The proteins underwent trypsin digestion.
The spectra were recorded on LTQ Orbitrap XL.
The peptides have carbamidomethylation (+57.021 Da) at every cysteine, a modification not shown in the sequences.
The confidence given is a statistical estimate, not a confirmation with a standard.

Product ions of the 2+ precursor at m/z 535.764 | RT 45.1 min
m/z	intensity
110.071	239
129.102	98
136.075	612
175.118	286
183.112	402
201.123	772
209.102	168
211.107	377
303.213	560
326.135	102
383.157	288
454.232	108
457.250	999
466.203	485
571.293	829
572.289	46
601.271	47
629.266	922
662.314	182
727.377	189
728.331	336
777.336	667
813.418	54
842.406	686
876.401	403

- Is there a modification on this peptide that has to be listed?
  Negative.

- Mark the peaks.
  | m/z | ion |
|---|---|
| 175.118 | y1 |
| 457.250 | y5 |
| 571.293 | y6 |
| 727.377 | y8 |
| 842.406 | y9 |
| 211.107 | b2-H2O |
| 326.135 | b3-H2O |
| 383.157 | b4-H2O |
| 201.123 | a2 |

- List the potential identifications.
  * EVDGVNPGAGR (confidence 0.99)
Apparently also in the isolation window: HAEGAYVVDEDDKR (3+), giving b2 209.102, y2 303.213, b5 466.203, b6 629.266, b7 728.331, y6 777.336, y7 876.401